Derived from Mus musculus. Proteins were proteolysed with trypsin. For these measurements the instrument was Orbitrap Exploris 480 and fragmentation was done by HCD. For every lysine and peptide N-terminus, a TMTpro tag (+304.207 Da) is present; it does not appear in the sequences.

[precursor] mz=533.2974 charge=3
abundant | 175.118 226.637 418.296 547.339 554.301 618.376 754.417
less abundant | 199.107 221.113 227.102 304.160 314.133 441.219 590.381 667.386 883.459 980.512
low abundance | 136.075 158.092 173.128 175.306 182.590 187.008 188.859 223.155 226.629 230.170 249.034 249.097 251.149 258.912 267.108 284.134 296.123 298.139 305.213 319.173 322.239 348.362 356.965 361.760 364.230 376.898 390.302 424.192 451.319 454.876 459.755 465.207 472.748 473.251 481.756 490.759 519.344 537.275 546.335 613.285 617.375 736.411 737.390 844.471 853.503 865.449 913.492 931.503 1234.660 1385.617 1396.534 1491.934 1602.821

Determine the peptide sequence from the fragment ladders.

The precursor at m/z 533.2974, charge 3+, has a neutral mass of 1596.870 Da.

y series, read from the C-terminus, starting from water plus a proton (19.018):
y1 175.118: +156.100 = R
y2 304.160: +129.042 = E
y3 441.219: +137.059 = H
y4 554.301: +113.082 = L/I
y5 667.386: +113.085 = L/I
y6 754.417: +87.031 = S
y7 883.459: +129.042 = E
y8 980.512: +97.053 = P
Intact peptide (MH+) less the final y ion: 617.37 = a gap (residues unknown)

The b series goes from the N-terminus, and its starting value is a proton (1.007):
b1 418.296: +417.289 = L/I with the terminal +304.21
b2 547.339: +129.043 = E
b3 618.376: +71.037 = A
b5 844.471: +226.095 = possibly E + P
b6 931.503: +87.032 = S

The match is LEAPESILHER (calculated mass 1596.880 Da). Caveat: nothing in these steps tells L from I.

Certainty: confident
Fragment assignments: {"y1+": 175.118, "y2+": 304.160, "y3+": 441.219, "y3++": 221.113, "y4+": 554.301, "y5+": 667.386, "y6+": 754.417, "y7+": 883.459, "y8+": 980.512, "y8++": 490.759, "b1+": 418.296, "b2+": 547.339, "b3+": 618.376, "b5+": 844.471, "b6+": 931.503, "y1-NH3+": 158.092, "y3-NH3+": 424.192, "y4-NH3+": 537.275, "y6-H2O+": 736.411, "y6-NH3+": 737.390, "y7-H2O+": 865.449, "y8-H2O++": 481.756, "b6-H2O+": 913.492, "a1+": 390.302, "a2+": 519.344, "a3+": 590.381, "int. PE-CO": 199.107, "int. LH-CO": 223.155, "int. PE": 227.102, "int. HE-H2O": 249.097, "int. LH": 251.149, "int. HE": 267.108, "int. PES-H2O": 296.123, "int. EAP": 298.139, "int. PES": 314.133, "int. ILH": 364.230, "tag ion": 305.213}